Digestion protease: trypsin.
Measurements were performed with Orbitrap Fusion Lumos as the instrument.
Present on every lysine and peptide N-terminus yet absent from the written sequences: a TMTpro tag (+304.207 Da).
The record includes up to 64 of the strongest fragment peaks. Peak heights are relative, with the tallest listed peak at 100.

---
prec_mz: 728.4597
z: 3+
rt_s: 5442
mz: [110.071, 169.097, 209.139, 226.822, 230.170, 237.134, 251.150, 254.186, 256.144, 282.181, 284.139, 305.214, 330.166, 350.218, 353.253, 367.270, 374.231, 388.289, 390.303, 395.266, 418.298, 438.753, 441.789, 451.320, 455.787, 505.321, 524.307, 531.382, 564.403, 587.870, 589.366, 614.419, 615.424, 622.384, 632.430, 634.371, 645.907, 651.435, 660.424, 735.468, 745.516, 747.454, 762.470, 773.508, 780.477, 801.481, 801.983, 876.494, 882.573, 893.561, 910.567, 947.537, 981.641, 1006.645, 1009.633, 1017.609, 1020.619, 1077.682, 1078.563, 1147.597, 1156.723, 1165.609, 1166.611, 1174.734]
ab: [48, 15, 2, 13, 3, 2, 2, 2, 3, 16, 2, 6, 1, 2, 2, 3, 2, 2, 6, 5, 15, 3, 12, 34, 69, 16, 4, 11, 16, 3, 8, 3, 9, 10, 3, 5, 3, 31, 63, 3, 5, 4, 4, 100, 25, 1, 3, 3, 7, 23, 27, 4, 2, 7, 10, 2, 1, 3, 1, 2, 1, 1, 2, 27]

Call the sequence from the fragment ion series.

The precursor appears at m/z 728.4597 with charge 3+; its neutral mass is 2182.357 Da.

y-ion series, C-terminus onward, starting at 19.018 (water plus a proton):
y1 451.320: +432.302 = K(+304.21)
y2 564.403: +113.083 = L/I
y3 651.435: +87.032 = S
y4 780.477: +129.042 = E
y5 893.561: +113.084 = L/I
y6 1006.645: +113.084 = L/I
y7 1077.682: +71.037 = A
y8 1174.734: +97.052 = P
Intact peptide (MH+) less the final y ion: 1008.63 = a gap, not read here

Here is the b series, read from the N-terminus and starting from a proton (1.007):
b1 418.298: +417.291 = L/I with the terminal +304.21
b2 531.382: +113.084 = L/I
b3 660.424: +129.042 = E
b4 773.508: +113.084 = L/I
b5 910.567: +137.059 = H
b6 1009.633: +99.066 = V

The matched peptide is IIEIHVPAILESLK, calculated mass 2182.359 Da. The mass differences alone cannot distinguish L from I.

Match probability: 99%
Peak identities:
m/z 451.320: y1+
m/z 564.403: y2+
m/z 651.435: y3+
m/z 780.477: y4+
m/z 893.561: y5+
m/z 1006.645: y6+
m/z 1077.682: y7+
m/z 1174.734: y8+
m/z 587.870: y8++
m/z 762.470: y11++
m/z 418.298: b1+
m/z 531.382: b2+
m/z 660.424: b3+
m/z 773.508: b4+
m/z 910.567: b5+
m/z 455.787: b5++
m/z 1009.633: b6+
m/z 505.321: b6++
m/z 589.366: b8++
m/z 645.907: b9++
m/z 1156.723: y8-H2O+
m/z 801.481: b12-H2O++
m/z 390.303: a1+
m/z 632.430: a3+
m/z 745.516: a4+
m/z 882.573: a5+
m/z 981.641: a6+
m/z 169.097: int PA
m/z 209.139: int HV-CO
m/z 237.134: int HV
m/z 251.150: int IH
m/z 282.181: int PAI
m/z 330.166: int LES
m/z 350.218: int IHV
m/z 395.266: int PAIL
m/z 524.307: int PAILE
m/z 110.071: H immonium
m/z 305.214: tag ion
m/z 801.983: b12-H2O++ 13C
Probable second peptide in the scan: SELLEAMSPWLGGGK, 3+, precursor 728.40. Ions: y4+ 622.384, b3+ 634.371, y5+ 735.468, b4+ 747.454, b5+ 876.494, b6+ 947.537, b8+ 1165.609